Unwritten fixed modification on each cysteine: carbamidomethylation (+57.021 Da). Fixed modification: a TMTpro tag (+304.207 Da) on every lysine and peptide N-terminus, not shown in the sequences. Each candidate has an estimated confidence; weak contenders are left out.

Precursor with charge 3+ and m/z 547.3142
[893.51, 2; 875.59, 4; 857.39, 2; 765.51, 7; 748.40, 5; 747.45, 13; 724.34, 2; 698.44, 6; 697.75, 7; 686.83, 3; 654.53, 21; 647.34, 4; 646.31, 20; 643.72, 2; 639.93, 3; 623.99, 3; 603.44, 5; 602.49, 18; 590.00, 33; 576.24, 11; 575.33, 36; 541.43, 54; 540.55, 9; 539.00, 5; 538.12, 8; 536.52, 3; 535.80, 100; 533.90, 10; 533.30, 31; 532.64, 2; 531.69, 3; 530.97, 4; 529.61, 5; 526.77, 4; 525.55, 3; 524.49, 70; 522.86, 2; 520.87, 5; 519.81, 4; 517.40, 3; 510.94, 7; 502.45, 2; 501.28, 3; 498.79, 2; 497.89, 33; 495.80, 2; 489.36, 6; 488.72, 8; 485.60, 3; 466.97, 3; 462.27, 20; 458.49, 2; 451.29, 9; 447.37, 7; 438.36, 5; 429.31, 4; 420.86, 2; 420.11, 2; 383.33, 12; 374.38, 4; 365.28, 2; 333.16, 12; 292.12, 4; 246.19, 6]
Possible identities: {"LALYQTAIESAR": "secure, 99%"}
Mods: only the fixed ones | Precursor mass error: -3.5 ppm | Intensity explained: 61% | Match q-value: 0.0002 | Protein match: Coiled-coil and C2 domain-containing protein 1A (CC2D1A, Q6P1N0) | Neutral mass: 1638.921 Da | Order not shown by the fragments: L1-A2, A11-R12
Identified fragments:
- y_2, 246.19
- y_3, 333.16
- b_4^2, 383.33
- y_8^2, 438.36
- y_4, 462.27
- b_6-H2O^2, 488.72
- b_2, 489.36
- b_6^2, 497.89
- y_9^2, 519.81
- b_7-H2O^2, 524.49
- b_7^2, 533.30
- precursor-H2O^3, 541.43
- y_5, 575.33
- b_8^2, 590.00
- b_3, 602.49
- b_3 M+1, 603.44
- y_6, 646.31
- y_6 M+1, 647.34
- b_9^2, 654.53
- y_7, 747.45
- y_7 M+1, 748.40
- b_4, 765.51
- b_5, 893.51

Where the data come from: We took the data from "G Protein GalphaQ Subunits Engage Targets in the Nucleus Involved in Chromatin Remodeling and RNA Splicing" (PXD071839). This sample is of Homo sapiens origin. Recorded for this sample: strain: HEK293A; material: cells; extract: streptavidin pulldown of biotinylated proteins; multiplexed conditions: Galphaq(Q209L)-TurboID, Galphaq(wild type)-TurboID, TurboID-CaaX control. Enzyme used for proteolysis: trypsin. These are CID spectra acquired on Orbitrap Fusion. Fragment masses are of low resolution, good to about 0.5 m/z.